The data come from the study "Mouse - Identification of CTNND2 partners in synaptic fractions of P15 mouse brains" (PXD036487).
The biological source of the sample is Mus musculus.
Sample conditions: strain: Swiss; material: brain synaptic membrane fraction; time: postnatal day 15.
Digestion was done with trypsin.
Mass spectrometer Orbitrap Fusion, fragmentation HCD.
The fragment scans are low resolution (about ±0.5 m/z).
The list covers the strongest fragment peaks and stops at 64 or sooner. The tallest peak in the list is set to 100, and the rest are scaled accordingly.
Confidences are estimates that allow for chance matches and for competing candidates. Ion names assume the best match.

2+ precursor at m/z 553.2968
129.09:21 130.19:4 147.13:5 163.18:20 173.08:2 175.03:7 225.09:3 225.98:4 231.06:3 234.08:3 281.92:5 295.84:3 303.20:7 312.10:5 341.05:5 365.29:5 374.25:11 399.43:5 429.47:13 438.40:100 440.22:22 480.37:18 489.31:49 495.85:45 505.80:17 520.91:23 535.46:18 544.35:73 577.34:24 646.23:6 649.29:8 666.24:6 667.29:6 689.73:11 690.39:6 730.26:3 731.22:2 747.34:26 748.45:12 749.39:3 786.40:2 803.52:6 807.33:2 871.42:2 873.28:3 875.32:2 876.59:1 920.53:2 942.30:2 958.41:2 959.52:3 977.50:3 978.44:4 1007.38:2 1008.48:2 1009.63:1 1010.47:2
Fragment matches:
y1 +K 147.13
y2 +R 303.20
y3 +H 440.22
y4 +H 577.34
y5 +I 690.39
y6 +G 747.34
y6^2 374.25
y7^2 +K 438.40
y8^2 +D 495.85
b2 +DD 231.06
b6 666.24
b8 +HR 959.52
b8^2 480.37
y1-18 129.09
b3-18 341.05
b6-17 649.29
b7-17 786.40
precursor-18^2 544.35
y6 isotope 748.45
Likeliest peptide: DDKGIHHRK
Posterior probability: 99%
Chemical formula: C46H76N18O14
Precursor mass error: +0.2 ppm
Matched intensity: 61%
Bonds covered: 8 of 8
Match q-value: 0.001
Measured neutral mass: 1104.579 Da
Order not shown by the fragments: none